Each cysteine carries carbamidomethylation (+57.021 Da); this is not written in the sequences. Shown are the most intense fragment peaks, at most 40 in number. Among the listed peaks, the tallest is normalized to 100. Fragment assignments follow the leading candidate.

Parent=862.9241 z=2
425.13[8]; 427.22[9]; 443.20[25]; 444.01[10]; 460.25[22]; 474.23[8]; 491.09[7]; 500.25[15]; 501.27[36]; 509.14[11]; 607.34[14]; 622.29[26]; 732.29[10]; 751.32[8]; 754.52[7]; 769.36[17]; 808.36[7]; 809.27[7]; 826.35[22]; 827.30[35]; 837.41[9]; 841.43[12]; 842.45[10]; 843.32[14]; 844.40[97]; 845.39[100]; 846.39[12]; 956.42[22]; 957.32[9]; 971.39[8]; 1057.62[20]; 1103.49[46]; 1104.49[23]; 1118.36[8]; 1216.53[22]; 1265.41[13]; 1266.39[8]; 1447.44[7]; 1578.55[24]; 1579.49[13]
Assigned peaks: 443.20 y4-NH3, 444.01 y4-NH3 iso1, 460.25 y4, 491.09 b4-H2O, 509.14 b4, 607.34 y5, 622.29 b5, 751.32 b6-H2O, 754.52 y6, 769.36 b6, 841.43 y7, 956.42 y8, 957.32 y8 iso1, 971.39 b8, 1103.49 y9, 1104.49 y9 iso1, 1118.36 b9, 1216.53 y10, 1265.41 b10, 1266.39 b10 iso1, 1447.44 b12-H2O, 1578.55 b13, 1579.49 b13 iso1
Suggested sequence: DTEYLFDSFFSLIK
P(correct): 99%
Mass error: -0.5 ppm | Backbone bonds with an ion: 8 of 13 | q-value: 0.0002 | Protein: Carbamoyl-phosphate synthase [ammonia], mitochondrial (CPS1, A0A5F5PLR6) | Order not shown by the fragments: D1-Y4, S11-I13

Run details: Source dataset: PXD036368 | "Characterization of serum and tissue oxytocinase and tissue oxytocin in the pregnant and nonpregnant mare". The origin of the sample is Equus caballus. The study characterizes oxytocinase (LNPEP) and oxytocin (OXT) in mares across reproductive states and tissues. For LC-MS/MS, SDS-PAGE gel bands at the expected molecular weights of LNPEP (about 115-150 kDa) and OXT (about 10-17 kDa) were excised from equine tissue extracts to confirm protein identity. The peptides come from proteins digested with trypsin. MS instrument: Orbitrap Fusion. Fragment masses are of low resolution, good to about 0.5 m/z.